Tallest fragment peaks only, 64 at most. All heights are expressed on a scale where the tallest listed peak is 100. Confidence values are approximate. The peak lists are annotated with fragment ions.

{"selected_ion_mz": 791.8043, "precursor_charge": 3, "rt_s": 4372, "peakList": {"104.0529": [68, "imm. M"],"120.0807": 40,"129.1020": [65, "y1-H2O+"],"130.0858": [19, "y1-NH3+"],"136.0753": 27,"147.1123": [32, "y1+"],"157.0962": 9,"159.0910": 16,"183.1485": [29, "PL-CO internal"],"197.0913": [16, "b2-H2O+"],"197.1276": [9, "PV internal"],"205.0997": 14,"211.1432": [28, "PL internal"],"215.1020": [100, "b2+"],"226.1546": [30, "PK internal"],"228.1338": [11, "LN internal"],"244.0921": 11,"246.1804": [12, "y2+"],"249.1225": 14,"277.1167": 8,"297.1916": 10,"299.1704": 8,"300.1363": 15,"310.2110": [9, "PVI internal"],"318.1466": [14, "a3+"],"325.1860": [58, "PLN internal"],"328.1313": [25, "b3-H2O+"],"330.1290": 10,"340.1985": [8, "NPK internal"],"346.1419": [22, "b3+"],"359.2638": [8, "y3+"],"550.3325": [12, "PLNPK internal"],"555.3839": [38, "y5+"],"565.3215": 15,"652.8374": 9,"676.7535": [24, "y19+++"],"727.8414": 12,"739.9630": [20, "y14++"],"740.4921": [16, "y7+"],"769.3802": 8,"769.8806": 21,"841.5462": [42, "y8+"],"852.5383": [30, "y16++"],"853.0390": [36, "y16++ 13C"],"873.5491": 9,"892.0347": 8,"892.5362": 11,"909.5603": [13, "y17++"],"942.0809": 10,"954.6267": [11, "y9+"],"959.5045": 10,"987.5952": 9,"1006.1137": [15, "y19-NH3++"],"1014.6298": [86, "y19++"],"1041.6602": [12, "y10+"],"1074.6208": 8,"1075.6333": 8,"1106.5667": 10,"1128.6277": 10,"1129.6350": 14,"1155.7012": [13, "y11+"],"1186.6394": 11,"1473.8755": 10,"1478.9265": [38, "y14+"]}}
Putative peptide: (ac)-ATMPLNPKPLLNSLTGKPVIVK
Certainty: 99%
Mods: acetylation on the N-terminus
Monoisotopic mass: 2372.3865 Da
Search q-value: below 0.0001
Source protein: Sm protein F (LOC116305931, A0A6P8IWL6)
Measured neutral mass: 2372.391 Da
Order not shown by the fragments: A1-T2, P4-L5, P7-K8, P9-L11, G16-K17, P18-V19

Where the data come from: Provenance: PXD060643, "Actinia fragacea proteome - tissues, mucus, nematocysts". The sample was prepared from Actinia fragacea. Recorded for this sample: material: nematocysts; extract: SDT buffer protein extract, trypsin digest. Protein cleavage by trypsin. Run on Q Exactive HF.